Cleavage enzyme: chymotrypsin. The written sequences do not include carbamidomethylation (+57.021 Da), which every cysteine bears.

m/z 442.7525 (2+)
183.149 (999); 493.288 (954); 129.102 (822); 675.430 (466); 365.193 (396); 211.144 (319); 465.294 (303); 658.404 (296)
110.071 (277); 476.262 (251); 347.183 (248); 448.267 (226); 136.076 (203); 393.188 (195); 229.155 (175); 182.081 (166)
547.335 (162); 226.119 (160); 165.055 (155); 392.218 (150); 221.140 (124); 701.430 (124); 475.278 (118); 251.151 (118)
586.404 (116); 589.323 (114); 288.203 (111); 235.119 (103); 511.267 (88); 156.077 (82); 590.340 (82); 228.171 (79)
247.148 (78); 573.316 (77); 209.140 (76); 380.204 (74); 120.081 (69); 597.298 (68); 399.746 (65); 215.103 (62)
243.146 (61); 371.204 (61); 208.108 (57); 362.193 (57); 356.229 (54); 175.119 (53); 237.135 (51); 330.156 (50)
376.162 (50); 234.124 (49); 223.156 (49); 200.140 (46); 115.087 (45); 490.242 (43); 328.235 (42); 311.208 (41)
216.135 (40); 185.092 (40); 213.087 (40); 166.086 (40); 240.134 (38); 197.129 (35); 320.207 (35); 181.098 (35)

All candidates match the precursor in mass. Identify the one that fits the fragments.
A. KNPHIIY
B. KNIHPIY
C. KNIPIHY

B
Compare the matched b and y ions: 3 for A, 7 for B and 3 for C.

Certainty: near certain
Peak identities:
mz,ion
110.071,imm. H
136.076,imm. Y
182.081,y1
226.119,b2-NH3
243.146,b2
247.148,b4^2+
328.235,a3
356.229,b3
365.193,internal NIH
392.218,y3
465.294,a4
475.278,b4-H2O
476.262,b4-NH3
493.288,b4
511.267,y4-H2O
573.316,b5-NH3
590.340,b5